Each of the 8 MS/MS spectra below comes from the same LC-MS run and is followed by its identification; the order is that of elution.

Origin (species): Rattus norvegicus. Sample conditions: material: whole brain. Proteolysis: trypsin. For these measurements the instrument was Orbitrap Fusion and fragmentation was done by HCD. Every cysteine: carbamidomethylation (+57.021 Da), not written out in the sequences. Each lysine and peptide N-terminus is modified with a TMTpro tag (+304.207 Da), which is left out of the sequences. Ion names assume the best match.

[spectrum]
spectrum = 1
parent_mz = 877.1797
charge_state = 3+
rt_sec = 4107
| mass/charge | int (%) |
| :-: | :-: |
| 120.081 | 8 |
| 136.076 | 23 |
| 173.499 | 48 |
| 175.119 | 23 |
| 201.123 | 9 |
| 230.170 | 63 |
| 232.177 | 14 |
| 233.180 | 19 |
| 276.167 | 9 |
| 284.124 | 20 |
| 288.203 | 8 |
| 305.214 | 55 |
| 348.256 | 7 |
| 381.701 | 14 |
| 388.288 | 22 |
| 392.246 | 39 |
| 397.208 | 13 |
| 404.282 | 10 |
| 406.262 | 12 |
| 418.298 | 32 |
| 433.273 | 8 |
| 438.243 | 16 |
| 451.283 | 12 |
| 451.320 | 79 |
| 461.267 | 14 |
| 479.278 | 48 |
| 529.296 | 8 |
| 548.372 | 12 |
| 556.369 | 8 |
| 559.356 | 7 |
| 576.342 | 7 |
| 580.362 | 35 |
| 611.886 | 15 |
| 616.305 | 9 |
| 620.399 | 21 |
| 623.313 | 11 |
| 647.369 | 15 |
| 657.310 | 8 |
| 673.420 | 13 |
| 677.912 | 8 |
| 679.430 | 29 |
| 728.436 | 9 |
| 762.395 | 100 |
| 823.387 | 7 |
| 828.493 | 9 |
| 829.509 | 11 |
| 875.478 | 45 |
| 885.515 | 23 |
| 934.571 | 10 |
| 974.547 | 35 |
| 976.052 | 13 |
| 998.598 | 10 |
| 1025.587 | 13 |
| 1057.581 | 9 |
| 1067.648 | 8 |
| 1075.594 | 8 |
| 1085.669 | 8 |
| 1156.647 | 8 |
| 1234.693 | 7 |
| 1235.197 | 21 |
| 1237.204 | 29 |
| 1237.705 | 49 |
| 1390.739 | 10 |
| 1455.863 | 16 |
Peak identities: y1 +K 451.320, y2 +E 580.362, y3 +V 679.430, y4^2+ +K 556.369, y5^2+ +Q 620.399, y6^2+ +D 677.912, y7 +T 1455.863, y7^2+ 728.436, y9^2+ +TV 828.493, y11^2+ +LV 934.571, b1 +S 392.246, b2 +S 479.278, b4 +PA 647.369, b5 +D 762.395, b6 +L 875.478, b7 +V 974.547, b8 +T 1075.594, b11 +VTD 1390.739, b13^2+ +QK 976.052, b14^2+ +V 1025.587, y5-17^2+ 611.886, b2-18 461.267, b8-18 1057.581, b9-18 1156.647, a2 451.283, internal VT 201.123, internal PAD 284.124, internal PADL 397.208, tag ion 305.214
Rank 1: SSPADLVTVTDQKVEK - very strong
Elemental formula: C97[13C]21H200N22[15N]6O37; Theoretical neutral mass: 2628.5156 Da; Cleavages seen: 14 of 15; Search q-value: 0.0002; Protein's organism: Rattus norvegicus; Measured neutral mass: 2628.517 Da

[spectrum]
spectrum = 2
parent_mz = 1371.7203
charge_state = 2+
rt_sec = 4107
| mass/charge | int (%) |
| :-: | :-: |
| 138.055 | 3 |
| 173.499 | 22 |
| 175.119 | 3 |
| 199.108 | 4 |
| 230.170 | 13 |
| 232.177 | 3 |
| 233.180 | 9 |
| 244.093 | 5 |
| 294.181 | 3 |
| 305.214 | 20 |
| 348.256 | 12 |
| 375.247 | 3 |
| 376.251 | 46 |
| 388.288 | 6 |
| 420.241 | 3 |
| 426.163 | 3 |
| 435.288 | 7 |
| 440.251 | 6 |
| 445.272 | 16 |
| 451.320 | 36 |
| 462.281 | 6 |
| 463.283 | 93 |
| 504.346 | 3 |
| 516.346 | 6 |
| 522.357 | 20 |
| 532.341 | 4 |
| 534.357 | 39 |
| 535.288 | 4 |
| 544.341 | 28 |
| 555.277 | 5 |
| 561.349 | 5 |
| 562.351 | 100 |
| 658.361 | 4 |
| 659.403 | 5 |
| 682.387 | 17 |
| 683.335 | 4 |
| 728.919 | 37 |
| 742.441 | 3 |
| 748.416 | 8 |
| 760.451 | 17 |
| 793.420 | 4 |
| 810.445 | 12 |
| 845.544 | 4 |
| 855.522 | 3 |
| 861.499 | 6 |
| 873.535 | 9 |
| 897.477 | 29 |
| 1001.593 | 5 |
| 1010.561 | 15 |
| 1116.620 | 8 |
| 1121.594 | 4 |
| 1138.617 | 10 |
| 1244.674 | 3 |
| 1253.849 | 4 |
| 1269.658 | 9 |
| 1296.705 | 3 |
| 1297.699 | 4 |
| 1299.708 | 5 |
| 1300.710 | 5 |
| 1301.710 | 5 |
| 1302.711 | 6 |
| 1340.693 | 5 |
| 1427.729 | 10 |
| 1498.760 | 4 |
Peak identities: y1 +K 451.320, y2 +A 522.357, y3 +C 682.387, y4 +Q 810.445, y5 +S 897.477, y6 +L 1010.561, y7 +Q 1138.617, y8 +M 1269.658, y9 +A 1340.693, y10 +S 1427.729, y11 +A 1498.760, b1 +A 376.251, b2 +S 463.283, b3 +V 562.351, b4 +P 659.403, b5 +T 760.451, b6 +I 873.535, b7 +Q 1001.593, b8 +D 1116.620, b9 +Q 1244.674, y2-18 504.346, y4-17 793.420, y7-17 1121.594, b2-18 445.272, b3-18 544.341, b5-18 742.441, b6-18 855.522, b10-18 1297.699, a1 348.256, a2 435.288, a3 534.357, a6 845.544, internal PT 199.108, internal QD 244.093, internal PTIQ 440.251, internal PTIQD 555.277, internal PTIQDQ 683.335, tag ion 305.214
Rank 1: ASVPTIQDQASAMQLSQCAK - very strong
Elemental formula: C103[13C]14H198N28[15N]4O38S2; Theoretical neutral mass: 2741.4337 Da; Cleavages seen: 19 of 19; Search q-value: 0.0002; Measured neutral mass: 2741.426 Da

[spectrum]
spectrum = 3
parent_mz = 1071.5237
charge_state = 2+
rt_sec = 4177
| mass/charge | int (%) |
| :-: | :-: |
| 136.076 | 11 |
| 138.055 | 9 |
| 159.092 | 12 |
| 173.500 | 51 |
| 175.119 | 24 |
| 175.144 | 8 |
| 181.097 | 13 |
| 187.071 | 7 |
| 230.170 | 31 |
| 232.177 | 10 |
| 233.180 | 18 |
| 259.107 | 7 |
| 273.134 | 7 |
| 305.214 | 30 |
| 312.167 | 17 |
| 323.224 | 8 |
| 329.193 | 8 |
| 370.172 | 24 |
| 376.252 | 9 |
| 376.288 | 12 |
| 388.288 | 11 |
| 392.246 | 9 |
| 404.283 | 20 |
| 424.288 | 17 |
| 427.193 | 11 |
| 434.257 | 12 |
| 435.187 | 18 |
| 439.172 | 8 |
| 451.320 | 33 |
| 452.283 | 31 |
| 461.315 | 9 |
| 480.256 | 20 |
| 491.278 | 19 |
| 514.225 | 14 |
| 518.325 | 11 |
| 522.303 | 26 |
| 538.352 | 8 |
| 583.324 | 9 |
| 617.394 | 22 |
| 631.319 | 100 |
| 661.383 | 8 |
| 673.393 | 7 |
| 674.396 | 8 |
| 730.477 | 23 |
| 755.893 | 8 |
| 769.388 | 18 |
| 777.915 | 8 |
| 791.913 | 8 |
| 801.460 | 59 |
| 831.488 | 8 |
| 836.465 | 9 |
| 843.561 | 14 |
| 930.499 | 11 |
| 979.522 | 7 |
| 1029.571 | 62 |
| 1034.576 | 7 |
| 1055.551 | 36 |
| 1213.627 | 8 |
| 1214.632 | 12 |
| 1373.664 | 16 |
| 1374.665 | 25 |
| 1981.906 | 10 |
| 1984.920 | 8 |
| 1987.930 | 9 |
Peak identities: y1 +R 175.119, y4 +FGT 480.256, y9 979.522, y11 +PH 1213.627, y12 +C 1373.664, b1 +F 452.283, b2 +M 583.324, b4 +AD 769.388, a1 424.288, tag ion 305.214, y11 13C 1214.632, y12 13C 1374.665
Rank 1: FMADCPHTIGVEFGTR - strong
Elemental formula: C88[13C]7H145N23[15N]2O27S2; Theoretical neutral mass: 2141.0359 Da; Cleavages seen: 7 of 15; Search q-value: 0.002; Protein's organism: Rattus norvegicus; Measured neutral mass: 2141.033 Da

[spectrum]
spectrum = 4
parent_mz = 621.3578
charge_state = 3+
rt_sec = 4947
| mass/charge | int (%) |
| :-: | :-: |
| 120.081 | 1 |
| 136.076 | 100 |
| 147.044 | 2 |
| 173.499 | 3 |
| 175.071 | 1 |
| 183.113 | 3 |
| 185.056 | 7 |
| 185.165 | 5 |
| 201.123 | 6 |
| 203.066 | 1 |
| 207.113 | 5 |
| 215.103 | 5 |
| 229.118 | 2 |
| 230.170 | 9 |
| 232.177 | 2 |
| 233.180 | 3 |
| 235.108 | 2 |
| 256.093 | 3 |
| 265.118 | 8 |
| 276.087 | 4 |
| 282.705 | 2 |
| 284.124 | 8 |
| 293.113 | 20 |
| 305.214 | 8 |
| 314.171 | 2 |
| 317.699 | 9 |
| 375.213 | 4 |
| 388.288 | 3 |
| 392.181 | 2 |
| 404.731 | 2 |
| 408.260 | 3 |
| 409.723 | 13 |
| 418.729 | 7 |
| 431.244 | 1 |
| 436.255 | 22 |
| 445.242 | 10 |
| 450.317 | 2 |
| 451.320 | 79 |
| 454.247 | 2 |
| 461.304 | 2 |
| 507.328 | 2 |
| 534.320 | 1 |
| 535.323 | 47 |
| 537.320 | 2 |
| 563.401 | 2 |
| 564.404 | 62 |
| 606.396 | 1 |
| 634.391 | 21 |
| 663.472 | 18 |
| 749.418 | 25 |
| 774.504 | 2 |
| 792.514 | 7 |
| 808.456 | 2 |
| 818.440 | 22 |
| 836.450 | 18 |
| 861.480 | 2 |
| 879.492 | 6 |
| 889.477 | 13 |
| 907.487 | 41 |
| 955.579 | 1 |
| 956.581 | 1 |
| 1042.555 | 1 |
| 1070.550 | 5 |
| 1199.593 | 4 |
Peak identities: y1 +K 451.320, y2 +I 564.404, y2^2+ 282.705, y3 +V 663.472, y4 +E 792.514, y5 +Y 955.579, b1 +M 436.255, b2 +V 535.323, b3 +V 634.391, b4 +D 749.418, b5 +S 836.450, b6 +A 907.487, b7 +Y 1070.550, b8 +E 1199.593, y4-18 774.504, b5-18 818.440, b6-18 889.477, a1 408.260, a2 507.328, a3 606.396, a5 808.456, a6 879.492, a7 1042.555, internal DS-28 175.071, internal DS-18 185.056, internal EV-28 201.123, internal DS 203.066, internal AY-28 207.113, internal VD 215.103, internal EV 229.118, internal AY 235.108, internal YE-28 265.118, internal YE 293.113, internal VVD 314.171, internal YEV 392.181, imm(Y) 136.076, tag ion 305.214, y5 13C 956.581
Rank 1: MVVDSAYEVIK - very strong
Elemental formula: C72[13C]14H142N14[15N]4O24S; Theoretical neutral mass: 1861.0516 Da; Cleavages seen: 10 of 10; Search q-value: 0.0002; Protein's organism: Rattus norvegicus; Measured neutral mass: 1861.052 Da

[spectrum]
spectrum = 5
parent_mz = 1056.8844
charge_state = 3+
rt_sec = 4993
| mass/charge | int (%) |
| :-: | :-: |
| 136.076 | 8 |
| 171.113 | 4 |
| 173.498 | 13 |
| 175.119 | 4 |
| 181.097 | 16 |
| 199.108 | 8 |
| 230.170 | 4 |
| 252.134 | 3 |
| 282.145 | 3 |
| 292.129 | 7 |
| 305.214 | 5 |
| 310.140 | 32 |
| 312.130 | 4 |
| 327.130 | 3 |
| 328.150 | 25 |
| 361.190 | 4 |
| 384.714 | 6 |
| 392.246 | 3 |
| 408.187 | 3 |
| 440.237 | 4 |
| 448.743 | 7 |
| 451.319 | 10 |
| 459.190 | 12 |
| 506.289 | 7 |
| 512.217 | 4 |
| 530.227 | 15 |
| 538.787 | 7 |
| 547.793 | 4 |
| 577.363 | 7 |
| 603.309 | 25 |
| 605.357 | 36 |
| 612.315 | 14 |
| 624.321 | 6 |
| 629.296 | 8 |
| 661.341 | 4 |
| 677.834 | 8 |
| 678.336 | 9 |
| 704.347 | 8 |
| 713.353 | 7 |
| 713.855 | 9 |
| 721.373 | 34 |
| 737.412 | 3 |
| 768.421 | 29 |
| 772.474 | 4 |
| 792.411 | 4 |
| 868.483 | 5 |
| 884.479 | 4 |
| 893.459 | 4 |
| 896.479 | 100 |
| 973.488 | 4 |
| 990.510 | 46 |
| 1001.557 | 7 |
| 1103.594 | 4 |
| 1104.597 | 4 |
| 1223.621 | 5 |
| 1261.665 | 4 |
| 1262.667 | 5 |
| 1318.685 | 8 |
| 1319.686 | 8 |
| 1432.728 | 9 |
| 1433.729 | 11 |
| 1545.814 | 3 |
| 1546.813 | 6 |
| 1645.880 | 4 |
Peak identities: y1 +R 175.119, y4 +HAG 440.237, y6 +PS 624.321, y7 +P 721.373, y7^2+ 361.190, y8 +A 792.411, y9 +T 893.459, y10 +P 990.510, y11 +I 1103.594, y13 +GT 1261.665, y14 +G 1318.685, y15 +N 1432.728, y16 +L 1545.814, b1 +S 392.246, b2 +N 506.289, b3 +V 605.357, b4 +Y 768.421, b5 +Q 896.479, b8 +PTE 1223.621, b25^2+ 1433.729, y7-17 704.347, y10-17 973.488, a3 577.363, a5 868.483, internal AV 171.113, internal PT-18 181.097, internal PT 199.108, internal PPS 282.145, internal YQ 292.129, internal PTE-18 310.140, internal PTE 328.150, internal PTEM 459.190, internal PTEMA 530.227, internal PTEMAV 629.296, imm(Y) 136.076, tag ion 305.214, y11 13C 1104.597, y13 13C 1262.667, y14 13C 1319.686
Rank 1: SNVYQPTEMAVVLNGGTIPTAPPSHAGR - very strong
Elemental formula: C132[13C]7H223N37[15N]2O43S; Theoretical neutral mass: 3167.6358 Da; Cleavages seen: 19 of 27; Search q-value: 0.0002; Protein's organism: Rattus norvegicus; Measured neutral mass: 3167.631 Da

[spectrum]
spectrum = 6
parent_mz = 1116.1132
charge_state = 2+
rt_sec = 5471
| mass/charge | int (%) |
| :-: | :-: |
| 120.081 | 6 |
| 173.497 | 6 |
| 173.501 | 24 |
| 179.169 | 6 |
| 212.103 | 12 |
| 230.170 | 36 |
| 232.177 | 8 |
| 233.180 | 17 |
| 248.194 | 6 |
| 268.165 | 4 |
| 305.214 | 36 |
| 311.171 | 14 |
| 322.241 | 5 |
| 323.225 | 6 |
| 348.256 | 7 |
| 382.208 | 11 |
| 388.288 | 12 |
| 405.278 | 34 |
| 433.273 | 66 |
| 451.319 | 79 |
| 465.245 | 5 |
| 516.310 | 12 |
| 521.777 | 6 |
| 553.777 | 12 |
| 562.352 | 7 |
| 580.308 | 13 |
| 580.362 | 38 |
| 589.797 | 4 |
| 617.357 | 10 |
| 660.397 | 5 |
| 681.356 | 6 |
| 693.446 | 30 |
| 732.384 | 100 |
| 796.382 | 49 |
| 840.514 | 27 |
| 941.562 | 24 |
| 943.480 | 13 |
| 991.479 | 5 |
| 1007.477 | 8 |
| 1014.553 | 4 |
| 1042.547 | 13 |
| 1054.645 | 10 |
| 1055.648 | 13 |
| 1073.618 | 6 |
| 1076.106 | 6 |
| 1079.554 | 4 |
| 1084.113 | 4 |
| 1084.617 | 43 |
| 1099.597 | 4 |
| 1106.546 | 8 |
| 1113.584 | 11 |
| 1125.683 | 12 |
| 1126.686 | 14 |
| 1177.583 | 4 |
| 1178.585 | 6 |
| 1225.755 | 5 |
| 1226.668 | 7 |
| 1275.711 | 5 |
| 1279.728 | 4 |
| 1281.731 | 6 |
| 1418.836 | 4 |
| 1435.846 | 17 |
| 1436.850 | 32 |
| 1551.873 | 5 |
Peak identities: y1 +K 451.319, y2 +E 580.362, y3 +L 693.446, y4 +F 840.514, y5 +T 941.562, y6 +L 1054.645, y7 +A 1125.683, y10 +PNV 1435.846, b1 +Q 433.273, b2 +M[Oxidation] 580.308, b3 +T 681.356, b4 +D 796.382, b6 +PN 1007.477, b7 +V 1106.546, b8 +A 1177.583, y2-18 562.352, b2-64 516.310, b3-64 617.357, b4-64 732.384, b6-64 943.480, b7-64 1042.547, b8-64 1113.584, b9-64 1226.668, a1 405.278, precursor-64^2+ 1084.113, internal PN 212.103, internal PNV 311.171, internal PNVA 382.208, imm(F) 120.081, tag ion 305.214, y6 13C 1055.648, y7 13C 1126.686, b8 13C 1178.585
Rank 1: QM[Oxidation]TDPNVALTFLEK - very strong
Elemental formula: C87[13C]14H165N19[15N]4O30S; Theoretical neutral mass: 2230.2165 Da; Cleavages seen: 12 of 13; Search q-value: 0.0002; Protein's organism: Rattus norvegicus; Measured neutral mass: 2230.212 Da

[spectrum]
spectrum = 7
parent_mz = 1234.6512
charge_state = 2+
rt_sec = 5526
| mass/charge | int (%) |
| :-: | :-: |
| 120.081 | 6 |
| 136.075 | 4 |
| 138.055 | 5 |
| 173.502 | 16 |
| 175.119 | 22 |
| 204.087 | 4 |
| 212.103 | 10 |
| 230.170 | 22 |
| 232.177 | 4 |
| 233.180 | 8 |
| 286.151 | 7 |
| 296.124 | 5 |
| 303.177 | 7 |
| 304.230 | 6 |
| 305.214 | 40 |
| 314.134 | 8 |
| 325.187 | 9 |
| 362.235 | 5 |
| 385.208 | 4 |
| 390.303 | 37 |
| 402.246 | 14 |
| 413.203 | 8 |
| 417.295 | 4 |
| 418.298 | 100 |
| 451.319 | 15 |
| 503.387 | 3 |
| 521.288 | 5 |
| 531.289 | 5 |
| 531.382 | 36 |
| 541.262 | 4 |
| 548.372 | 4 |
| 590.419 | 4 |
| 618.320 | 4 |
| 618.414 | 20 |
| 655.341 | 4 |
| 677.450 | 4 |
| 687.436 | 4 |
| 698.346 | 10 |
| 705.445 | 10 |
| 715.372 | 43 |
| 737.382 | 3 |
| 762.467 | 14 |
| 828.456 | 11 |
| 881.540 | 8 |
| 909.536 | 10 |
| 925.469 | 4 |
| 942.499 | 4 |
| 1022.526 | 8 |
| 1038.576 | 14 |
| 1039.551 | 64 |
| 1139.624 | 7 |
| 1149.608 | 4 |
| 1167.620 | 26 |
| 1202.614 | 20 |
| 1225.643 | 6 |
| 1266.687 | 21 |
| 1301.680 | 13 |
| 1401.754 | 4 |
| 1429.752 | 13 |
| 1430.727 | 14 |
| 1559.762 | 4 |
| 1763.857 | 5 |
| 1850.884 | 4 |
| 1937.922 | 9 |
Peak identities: y1 +R 175.119, y2 +Q 303.177, y3 +V 402.246, y4 +E 531.289, y5 +S 618.320, y6 +P 715.372, y7 +L 828.456, y8 +N 942.499, y9 +P 1039.551, y10 +Y 1202.614, y11 +V 1301.680, y12 +E 1430.727, y13 +E 1559.762, y15 +GF 1763.857, y16 +S 1850.884, y17 +S 1937.922, b1 +L 418.298, b2 +L 531.382, b3 +S 618.414, b4 +S 705.445, b5 +G 762.467, b6 +F 909.536, b7 +E 1038.576, b8 +E 1167.620, b9 +V 1266.687, b10 +Y 1429.752, y2-17 286.151, y6-17 698.346, y8-17 925.469, y9-17 1022.526, b4-18 687.436, b8-18 1149.608, a1 390.303, a2 503.387, a3 590.419, a4 677.450, a6 881.540, a8 1139.624, a10 1401.754, precursor-18^2+ 1225.643, internal PN 212.103, internal PSE-18 296.124, internal PSE 314.134, internal PNL 325.187, internal PSEV 413.203, internal PSEVQ 541.262, imm(F) 120.081, imm(Y) 136.075, tag ion 305.214
Rank 1: LLSSGFEEVYPNLPSEVQR - very strong
Elemental formula: C105[13C]7H175N25[15N]2O35; Theoretical neutral mass: 2467.2919 Da; Cleavages seen: 18 of 18; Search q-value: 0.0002; Protein's organism: Rattus norvegicus; Measured neutral mass: 2467.288 Da

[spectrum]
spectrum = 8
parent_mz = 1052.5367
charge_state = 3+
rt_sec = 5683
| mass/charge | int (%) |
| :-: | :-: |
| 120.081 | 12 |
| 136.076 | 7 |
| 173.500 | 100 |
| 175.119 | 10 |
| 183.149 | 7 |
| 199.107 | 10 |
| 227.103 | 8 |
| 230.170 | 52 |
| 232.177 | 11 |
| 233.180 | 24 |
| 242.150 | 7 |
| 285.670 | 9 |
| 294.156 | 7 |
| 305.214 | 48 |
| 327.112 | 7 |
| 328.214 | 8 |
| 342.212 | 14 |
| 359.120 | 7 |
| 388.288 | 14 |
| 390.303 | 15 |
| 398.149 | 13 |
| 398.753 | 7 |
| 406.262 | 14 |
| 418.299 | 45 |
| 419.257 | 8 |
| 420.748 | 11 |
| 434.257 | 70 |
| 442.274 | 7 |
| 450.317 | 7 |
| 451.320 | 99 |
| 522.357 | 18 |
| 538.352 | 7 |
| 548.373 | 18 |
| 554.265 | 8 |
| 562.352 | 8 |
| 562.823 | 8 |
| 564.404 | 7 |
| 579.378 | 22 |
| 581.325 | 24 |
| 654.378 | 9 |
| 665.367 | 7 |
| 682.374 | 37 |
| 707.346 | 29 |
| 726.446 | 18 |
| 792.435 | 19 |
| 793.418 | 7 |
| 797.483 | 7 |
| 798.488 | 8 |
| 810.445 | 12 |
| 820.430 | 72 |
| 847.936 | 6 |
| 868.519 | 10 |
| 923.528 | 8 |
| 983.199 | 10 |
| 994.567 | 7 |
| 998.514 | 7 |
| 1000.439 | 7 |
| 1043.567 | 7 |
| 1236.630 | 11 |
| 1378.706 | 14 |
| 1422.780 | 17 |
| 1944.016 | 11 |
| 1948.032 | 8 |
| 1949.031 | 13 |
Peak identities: y1 +K 451.320, y2 +A 522.357, y4 +QC 810.445, y5 +I 923.528, y6 +A 994.567, y12^2+ 847.936, b1 +N 419.257, b4 +ACG 707.346, b5 +I 820.430, y3-17 665.367, y4-18 792.435, y4-17 793.418, internal QDD 359.120, tag ion 305.214
Rank 1: NACGIPCSALLQDDITQAIQCAK - strong
Elemental formula: C120[13C]14H225N33[15N]4O43S3; Theoretical neutral mass: 3154.6070 Da; Cleavages seen: 9 of 22; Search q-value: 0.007; Measured neutral mass: 3154.588 Da